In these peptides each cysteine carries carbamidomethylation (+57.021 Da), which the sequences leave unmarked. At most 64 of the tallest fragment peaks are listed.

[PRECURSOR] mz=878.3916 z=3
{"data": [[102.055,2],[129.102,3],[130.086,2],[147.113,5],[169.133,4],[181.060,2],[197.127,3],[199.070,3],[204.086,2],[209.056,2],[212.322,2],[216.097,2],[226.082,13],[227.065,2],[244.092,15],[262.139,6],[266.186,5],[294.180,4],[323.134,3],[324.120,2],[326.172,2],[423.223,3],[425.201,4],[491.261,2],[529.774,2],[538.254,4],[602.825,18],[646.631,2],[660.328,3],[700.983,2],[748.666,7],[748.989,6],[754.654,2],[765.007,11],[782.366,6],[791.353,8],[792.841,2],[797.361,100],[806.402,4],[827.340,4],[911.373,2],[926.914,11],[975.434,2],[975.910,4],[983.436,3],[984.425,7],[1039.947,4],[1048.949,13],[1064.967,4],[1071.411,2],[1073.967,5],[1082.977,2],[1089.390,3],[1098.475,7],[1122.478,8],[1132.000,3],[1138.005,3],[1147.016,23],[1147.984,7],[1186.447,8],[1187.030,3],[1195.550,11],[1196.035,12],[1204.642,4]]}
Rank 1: ENPPVEDSSDEDDKRNPGNLYDK, 0.99
Mods: none
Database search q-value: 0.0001
Protein: Dolichyl-diphosphooligosaccharide--protein glycosyltransferase subunit STT3B (Stt3b, Q3TDQ1)
Position in protein: 488-510
Observed mass: 2632.153 Da
Residues the ladder does not order: E1-N2, S8-D10, E11-D12, K14-N16, P17-L20
Fragment assignments: y1 (147.113), y2 (262.139), y3 (425.201), y7 (806.402), y10 (1204.642), y10^2 (602.825), y11^2 (660.328), y13^2 (782.366), y16^2 (926.914), y17^2 (984.425), y18^2 (1048.949), y19^2 (1098.475), y20^2 (1147.016), y20^3 (765.007), y21^2 (1195.550), y21^3 (797.361), b2 (244.092), y1-18 (129.102), y1-17 (130.086), y9-18^2 (529.774), y17-18^2 (975.434), y17-17^2 (975.910), y20-18^2 (1138.005), y21-17^2 (1187.030), b2-18 (226.082), b2-17 (227.065), b3-18 (323.134), b3-17 (324.120), b19-17^2 (1039.947), a1 (102.055), a2 (216.097), PV-28 internal (169.133), PV internal (197.127), PPV internal (294.180), PVE internal (326.172), PPVE internal (423.223)

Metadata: Species sampled: Mus musculus. Sample details: genotype: wild type; material: intestine; extract: integral membrane fraction (carbonate-extracted); time: adult. Proteins were subjected to digestion with trypsin.